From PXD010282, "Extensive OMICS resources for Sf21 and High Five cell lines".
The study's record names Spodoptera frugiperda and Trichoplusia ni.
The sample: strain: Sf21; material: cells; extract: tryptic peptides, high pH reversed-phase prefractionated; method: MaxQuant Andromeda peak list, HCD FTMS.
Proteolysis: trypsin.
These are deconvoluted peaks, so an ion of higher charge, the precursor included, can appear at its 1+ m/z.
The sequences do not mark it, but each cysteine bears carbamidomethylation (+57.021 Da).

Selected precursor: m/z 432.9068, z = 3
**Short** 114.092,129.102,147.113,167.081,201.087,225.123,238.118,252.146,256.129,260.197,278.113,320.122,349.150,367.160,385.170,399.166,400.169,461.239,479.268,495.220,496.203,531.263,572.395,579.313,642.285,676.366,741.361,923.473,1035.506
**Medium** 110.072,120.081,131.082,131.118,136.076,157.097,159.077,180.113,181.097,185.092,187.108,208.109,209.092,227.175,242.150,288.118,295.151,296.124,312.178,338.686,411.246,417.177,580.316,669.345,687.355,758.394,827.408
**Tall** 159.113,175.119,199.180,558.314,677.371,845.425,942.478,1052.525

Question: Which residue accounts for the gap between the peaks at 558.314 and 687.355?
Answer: Gap: 129.041 | Match: glutamate (E) | Residue mass: 129.043

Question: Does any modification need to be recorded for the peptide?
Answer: No modification to report.

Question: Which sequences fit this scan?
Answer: ILQPSAEFVHR 0.99

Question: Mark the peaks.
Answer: 110.072: H immonium, 120.081: F immonium, 131.082: internal-SA-CO, 157.097: internal-PS-CO, 159.077: internal-SA, 167.081: internal-PS-H2O, 175.119: y(1), 185.092: internal-PS, 199.180: a(2), 201.087: internal-AE, 227.175: b(2), 238.118: internal-PSA-H2O, 242.150: internal-LQ, 256.129: internal-PSA, 288.118: internal-SAE, 295.151: y(2)-NH3, 312.178: y(2), 385.170: internal-PSAE, 411.246: y(3), 558.314: y(4), 669.345: y(5)-H2O, 687.355: y(5), 741.361: y(6)-NH3, 758.394: y(6), 827.408: y(7)-H2O, 845.425: y(7), 942.478: y(8), 1052.525: y(9)-H2O